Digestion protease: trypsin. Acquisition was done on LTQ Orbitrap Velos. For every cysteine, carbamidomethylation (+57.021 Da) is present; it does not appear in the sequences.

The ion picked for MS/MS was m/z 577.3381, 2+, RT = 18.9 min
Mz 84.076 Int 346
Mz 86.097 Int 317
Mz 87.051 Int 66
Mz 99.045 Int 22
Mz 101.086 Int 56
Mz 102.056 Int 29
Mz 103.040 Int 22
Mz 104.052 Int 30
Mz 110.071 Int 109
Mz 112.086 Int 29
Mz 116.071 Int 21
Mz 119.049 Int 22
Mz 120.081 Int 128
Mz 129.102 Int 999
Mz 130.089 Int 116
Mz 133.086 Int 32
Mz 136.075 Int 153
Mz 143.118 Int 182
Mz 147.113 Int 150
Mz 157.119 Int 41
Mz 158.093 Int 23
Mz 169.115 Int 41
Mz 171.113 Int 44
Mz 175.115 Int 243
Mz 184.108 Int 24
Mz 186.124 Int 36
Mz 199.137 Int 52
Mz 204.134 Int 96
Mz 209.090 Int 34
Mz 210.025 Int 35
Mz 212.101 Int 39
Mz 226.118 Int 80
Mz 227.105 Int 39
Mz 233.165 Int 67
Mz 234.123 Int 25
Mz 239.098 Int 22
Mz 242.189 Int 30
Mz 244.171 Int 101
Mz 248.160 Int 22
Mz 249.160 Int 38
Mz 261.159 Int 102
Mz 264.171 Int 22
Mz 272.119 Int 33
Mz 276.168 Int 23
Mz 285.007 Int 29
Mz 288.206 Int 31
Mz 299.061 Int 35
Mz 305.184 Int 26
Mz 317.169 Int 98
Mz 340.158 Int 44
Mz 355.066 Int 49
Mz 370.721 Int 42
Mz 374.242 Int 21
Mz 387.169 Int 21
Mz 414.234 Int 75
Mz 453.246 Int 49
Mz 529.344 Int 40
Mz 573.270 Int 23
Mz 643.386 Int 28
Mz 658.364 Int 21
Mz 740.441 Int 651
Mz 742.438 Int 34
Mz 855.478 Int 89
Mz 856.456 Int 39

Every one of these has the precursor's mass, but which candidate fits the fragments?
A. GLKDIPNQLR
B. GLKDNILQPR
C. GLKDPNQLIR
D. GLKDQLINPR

Pick C, GLKDPNQLIR. Ion matches (b and y): 7 for A, 6 for B, 9 for C and 6 for D.

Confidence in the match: secure
Matched peaks: {"175.12": "y1 +R", "288.21": "y2 +I", "529.34": "y4 +QL", "643.39": "y5 +N", "740.44": "y6 +P", "370.72": "y6++", "855.48": "y7 +D", "171.11": "b2 +GL", "414.23": "b4 +KD", "158.09": "y1-NH3", "143.12": "a2", "453.25": "int PNQL", "86.10": "immonium L/I", "112.09": "immonium R-NH3"}